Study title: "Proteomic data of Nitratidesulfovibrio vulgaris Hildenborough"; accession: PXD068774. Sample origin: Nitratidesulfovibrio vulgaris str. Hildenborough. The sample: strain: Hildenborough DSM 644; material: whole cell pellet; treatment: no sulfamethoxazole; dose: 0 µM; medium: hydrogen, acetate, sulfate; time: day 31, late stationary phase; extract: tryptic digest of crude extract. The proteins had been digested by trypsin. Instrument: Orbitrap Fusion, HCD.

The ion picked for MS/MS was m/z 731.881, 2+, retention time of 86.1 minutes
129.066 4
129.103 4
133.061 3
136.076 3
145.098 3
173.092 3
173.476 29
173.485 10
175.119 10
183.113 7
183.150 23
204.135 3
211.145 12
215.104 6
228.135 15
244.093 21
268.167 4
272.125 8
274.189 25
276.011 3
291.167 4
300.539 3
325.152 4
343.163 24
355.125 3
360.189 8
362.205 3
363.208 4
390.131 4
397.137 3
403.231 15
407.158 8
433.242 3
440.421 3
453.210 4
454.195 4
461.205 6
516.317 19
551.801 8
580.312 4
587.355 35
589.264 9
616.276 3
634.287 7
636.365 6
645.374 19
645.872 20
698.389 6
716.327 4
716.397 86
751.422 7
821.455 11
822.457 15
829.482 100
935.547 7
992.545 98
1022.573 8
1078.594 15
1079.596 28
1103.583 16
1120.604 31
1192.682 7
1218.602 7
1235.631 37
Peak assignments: b2 129.066, imm(Y) 136.076, y1 175.119, VD internal 215.104, b3 228.135, DQ internal 244.093, GVD internal 272.125, y2 274.189, b4-H2O 325.152, b4 343.163, y3 403.231, DQY internal 407.158, b5-H2O 453.210, b5-NH3 454.195, y4 516.317, y9-H2O++ 551.801, y5 587.355, b6-H2O 616.276, b6 634.287, y6-H2O 698.389, y6 716.397, y7 829.482, y8 992.545, y9-NH3 1103.583, y9 1120.604, y10-NH3 1218.602, y10 1235.631
First choice: AGVDQYIEALEVR, 99%
Share of listed intensity explained: 66%
Backbone bonds with an ion: 11 of 12
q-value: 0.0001
Source protein: Periplasmic [NiFe] hydrogenase large subunit (hysA, Q72AS3)
Species: Nitratidesulfovibrio vulgaris